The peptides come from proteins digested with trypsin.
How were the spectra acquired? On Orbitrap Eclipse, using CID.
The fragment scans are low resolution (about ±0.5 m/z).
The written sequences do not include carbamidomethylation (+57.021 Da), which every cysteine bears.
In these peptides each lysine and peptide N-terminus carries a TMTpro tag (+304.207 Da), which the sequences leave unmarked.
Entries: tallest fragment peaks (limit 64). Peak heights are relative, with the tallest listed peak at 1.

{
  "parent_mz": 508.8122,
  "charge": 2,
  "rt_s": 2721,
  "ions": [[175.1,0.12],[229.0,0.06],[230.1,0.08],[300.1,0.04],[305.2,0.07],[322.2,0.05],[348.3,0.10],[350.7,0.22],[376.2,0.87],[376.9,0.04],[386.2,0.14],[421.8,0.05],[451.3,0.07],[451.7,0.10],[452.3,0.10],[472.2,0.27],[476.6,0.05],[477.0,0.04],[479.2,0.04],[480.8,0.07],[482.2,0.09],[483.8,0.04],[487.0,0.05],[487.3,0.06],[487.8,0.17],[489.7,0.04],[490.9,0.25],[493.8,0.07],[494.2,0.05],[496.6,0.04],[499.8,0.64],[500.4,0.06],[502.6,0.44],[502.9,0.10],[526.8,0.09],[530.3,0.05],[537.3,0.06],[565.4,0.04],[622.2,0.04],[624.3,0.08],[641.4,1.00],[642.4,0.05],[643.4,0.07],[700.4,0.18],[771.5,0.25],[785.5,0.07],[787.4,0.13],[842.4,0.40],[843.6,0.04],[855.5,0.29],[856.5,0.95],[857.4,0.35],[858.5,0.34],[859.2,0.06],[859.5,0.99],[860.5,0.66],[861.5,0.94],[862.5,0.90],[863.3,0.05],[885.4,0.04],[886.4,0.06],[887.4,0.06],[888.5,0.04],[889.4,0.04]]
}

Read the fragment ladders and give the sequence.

With a charge of 2+, the precursor at m/z 508.8122 amounts to 1015.610 Da as a neutral molecule.

y series, read from the C-terminus, starting from water plus a proton (19.018):
y1 175.1: +156.1 = R
y? 487.3: +312.2 = tentatively R + R
y? 641.4: +154.1 = a gap that could be G + P
Step from the last y ion to MH+: 375.2 = A with the terminal +304.21

b fragments, read from the N-terminus, starting with one proton (1.007):
b1 376.2: +375.2 = A with the terminal +304.21
b3 530.3: +154.1 = a gap that could be G + P
b4 643.4: +113.1 = L/I
b5 700.4: +57.0 = G
b6 771.5: +71.1 = A
b7 842.4: +70.9 = A
What is left from the last b ion to MH+ less water: 156.2 = R

Sequence with mass gaps: A<154.1>LGAAR. I and L are not distinguished.

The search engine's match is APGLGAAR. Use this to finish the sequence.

154.1: PG, 154.074 by calculation
Its calculated mass is 1015.610 Da, and the precursor gives 1015.610.

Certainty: almost certain
Peak identities:
- 175.1: y1
- 229.0: y2-NH3
- 300.1: y3-NH3
- 348.3: a1
- 376.2: b1
- 487.3: y5
- 499.8: precursor-H2O^2+
- 530.3: b3
- 624.3: y7-NH3
- 641.4: y7
- 642.4: y7 13C
- 643.4: b4
- 700.4: b5
- 771.5: b6
- 842.4: b7
- 843.6: b7 13C